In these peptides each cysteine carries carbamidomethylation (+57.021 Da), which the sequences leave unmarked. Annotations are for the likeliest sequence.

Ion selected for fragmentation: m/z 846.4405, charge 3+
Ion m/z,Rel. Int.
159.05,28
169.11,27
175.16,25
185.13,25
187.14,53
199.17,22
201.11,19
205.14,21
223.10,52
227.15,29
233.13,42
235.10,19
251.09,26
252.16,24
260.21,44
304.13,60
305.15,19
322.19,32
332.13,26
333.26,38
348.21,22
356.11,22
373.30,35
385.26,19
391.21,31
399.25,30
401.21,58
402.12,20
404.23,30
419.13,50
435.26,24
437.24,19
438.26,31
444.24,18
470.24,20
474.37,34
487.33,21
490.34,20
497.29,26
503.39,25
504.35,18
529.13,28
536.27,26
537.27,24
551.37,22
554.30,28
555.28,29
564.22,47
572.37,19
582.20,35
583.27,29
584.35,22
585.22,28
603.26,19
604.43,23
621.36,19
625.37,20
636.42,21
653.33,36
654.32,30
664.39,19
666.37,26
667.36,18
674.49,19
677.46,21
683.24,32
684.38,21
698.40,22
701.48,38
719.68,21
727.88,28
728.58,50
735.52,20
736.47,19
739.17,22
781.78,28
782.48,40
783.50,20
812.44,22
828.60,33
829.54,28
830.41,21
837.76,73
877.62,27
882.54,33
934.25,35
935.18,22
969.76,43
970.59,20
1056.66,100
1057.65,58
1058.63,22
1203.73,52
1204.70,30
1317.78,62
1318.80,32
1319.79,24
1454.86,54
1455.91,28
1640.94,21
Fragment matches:
260.21: y_2
373.30: y_3
474.37: y_4
701.48: y_6
1056.66: y_9
1203.73: y_10
1317.78: y_11
1454.86: y_12
727.88: y_12²⁺
1640.94: y_14
877.62: y_15²⁺
934.25: y_16²⁺
969.76: y_17²⁺
187.14: b_2
437.24: b_4
169.11: b_2-H2O
332.13: b_3-H2O
653.33: b_6-H2O
159.05: a_2
322.19: a_3
1057.65: y_9 13C
1318.80: y_11 13C
1455.91: y_12 13C
Top candidate: EGYSYALLSVHNFPEENITLLK, probability 0.99
Molecular formula: C117H177N27O36
Theoretical neutral mass: 2536.2850 Da
Precursor mass error: +5.8 ppm
Backbone bonds with an ion: 14 of 21
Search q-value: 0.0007
Order taken from the database: E1-G2, Y3-S4, S9-V10, P14-E16, N17-I18, L21-K22

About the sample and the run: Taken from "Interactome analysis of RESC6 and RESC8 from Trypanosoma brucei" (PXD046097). Sample: Trypanosoma brucei. Digestion was done with trypsin. Spectra were acquired by HCD fragmentation; the instrument was Orbitrap Fusion Lumos. MS2 resolution: low (0.5 m/z tolerance).